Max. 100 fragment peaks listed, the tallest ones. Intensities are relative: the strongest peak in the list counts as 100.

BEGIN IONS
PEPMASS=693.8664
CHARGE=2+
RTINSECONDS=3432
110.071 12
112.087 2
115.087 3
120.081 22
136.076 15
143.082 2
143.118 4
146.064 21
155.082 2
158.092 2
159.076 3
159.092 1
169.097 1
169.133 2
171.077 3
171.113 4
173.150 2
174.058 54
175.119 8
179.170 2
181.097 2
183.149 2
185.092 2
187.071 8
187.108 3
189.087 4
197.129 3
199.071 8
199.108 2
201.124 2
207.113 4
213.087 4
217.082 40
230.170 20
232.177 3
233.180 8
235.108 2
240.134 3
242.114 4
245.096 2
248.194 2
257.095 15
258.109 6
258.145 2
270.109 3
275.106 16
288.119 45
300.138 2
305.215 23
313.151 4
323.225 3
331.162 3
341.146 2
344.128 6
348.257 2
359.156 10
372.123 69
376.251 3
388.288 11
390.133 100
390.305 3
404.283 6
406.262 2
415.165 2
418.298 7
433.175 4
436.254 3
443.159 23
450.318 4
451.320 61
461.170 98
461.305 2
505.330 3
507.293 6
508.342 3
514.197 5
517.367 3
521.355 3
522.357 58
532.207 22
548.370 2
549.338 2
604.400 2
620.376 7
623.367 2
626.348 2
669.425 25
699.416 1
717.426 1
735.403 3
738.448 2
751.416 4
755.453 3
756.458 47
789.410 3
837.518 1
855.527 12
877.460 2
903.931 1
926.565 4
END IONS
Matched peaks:
- 451.320: y1 +K[TMTpro]
- 522.357: y2 +A
- 669.425: y3 +F
- 756.458: y4 +S
- 855.527: y5 +V
- 926.565: y6 +A
- 174.058: b1 +[Acetyl]-M
- 275.106: b2 +T
- 390.133: b3 +D
- 461.170: b4 +A
- 532.207: b5 +A
- 505.330: y2-NH3
- 738.448: y4-H2O
- 837.518: y5-H2O
- 257.095: b2-H2O
- 372.123: b3-H2O
- 443.159: b4-H2O
- 514.197: b5-H2O
- 146.064: a1
- 433.175: a4
- 115.087: int. AA-CO
- 143.082: int. AA
- 143.118: int. AV-CO
- 159.076: int. DA-CO
- 169.097: int. VS-H2O
- 171.113: int. AV
- 187.071: int. DA
- 187.108: int. VS
- 189.087: int. TD-CO
- 199.071: int. TD-H2O
- 207.113: int. SF-CO
- 217.082: int. TD
- 235.108: int. SF
- 240.134: int. AVS-H2O
- 258.109: int. DAA
- 258.145: int. AVS
- 270.109: int. TDA-H2O
- 288.119: int. TDA
- 359.156: int. TDAA
- 120.081: F immonium
- 305.215: cleaved tag
Shortlist:
  [Acetyl]-MTDAAVSFAK[TMTpro]	0.99
Mods: acetylation on the N-terminus and a TMTpro tag on K10 | Elemental formula: C55[13C]7H100N12[15N]2O19S | Error: -0.2 ppm | Share of listed intensity explained: 80% | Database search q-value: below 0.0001 | Protein: ADP/ATP translocase 2 (SLC25A5, P05141) | Location: 1-10 | Taxon: Homo sapiens

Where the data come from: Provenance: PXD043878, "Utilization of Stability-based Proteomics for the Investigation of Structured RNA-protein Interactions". Origin (species): Homo sapiens. The digest was prepared with trypsin. Acquired on Orbitrap Exploris 480 with HCD.